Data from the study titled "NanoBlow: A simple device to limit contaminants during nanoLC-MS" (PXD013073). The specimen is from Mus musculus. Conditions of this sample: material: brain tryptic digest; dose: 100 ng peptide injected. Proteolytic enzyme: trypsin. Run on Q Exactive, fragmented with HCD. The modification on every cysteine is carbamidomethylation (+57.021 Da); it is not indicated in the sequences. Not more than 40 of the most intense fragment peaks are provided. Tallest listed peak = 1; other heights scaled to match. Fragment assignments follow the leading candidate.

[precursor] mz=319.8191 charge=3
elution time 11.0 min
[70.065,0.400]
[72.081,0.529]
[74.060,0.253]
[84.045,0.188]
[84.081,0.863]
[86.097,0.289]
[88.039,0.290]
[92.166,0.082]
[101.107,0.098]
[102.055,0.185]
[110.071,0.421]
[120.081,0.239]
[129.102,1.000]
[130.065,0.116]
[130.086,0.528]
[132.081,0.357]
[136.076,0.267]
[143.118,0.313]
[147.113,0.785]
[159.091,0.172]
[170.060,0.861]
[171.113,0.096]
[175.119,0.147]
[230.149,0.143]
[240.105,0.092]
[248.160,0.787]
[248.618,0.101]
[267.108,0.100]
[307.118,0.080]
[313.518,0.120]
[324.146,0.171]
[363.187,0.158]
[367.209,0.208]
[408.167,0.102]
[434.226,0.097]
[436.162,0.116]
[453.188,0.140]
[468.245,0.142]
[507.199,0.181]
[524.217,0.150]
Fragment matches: 147.113 y1 +K; 74.060 y1²⁺; 248.160 y2 +T; 363.187 y3 +D; 434.226 y4 +A; 324.146 b2 +WH; 453.188 b3 +E; 129.102 y1-H2O; 130.086 y1-NH3; 230.149 y2-H2O; 84.045 imm. E-H2O; 84.081 imm. K-NH3; 88.039 imm. D; 101.107 imm. K; 102.055 imm. E; 110.071 imm. H; 159.091 imm. W
Possible sequences:
* WHEAADTK	high, 99%
PTMs: none
Taxon: Mus musculus
Measured neutral mass: 956.435 Da